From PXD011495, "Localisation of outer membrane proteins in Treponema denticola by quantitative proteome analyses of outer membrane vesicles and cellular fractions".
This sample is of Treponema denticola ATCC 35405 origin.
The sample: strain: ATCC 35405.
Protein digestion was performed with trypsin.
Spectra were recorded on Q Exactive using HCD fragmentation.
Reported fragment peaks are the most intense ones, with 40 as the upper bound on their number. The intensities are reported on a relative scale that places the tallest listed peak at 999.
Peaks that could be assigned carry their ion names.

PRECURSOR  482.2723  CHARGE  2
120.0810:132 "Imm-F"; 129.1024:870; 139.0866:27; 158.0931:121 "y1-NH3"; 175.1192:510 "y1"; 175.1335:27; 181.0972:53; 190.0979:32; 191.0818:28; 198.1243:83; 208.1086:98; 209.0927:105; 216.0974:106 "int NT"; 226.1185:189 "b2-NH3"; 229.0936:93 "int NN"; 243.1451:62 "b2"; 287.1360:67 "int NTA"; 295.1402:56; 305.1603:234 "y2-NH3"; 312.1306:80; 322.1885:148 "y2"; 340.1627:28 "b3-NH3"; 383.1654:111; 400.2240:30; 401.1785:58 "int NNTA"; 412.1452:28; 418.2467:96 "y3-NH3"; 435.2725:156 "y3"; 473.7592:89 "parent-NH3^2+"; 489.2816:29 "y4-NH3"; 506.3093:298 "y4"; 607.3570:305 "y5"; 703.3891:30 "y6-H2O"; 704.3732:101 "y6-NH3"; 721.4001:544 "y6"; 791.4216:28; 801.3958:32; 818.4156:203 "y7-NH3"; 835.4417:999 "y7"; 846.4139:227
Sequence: KNNTALFR
Est. probability: 99%
Alternatives: none close
Modifications: none
Error: +0.3 ppm
Intensity explained: 71%
Bond coverage: 7 of 7
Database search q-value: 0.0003
Species: Treponema denticola
Residues the ladder does not order: none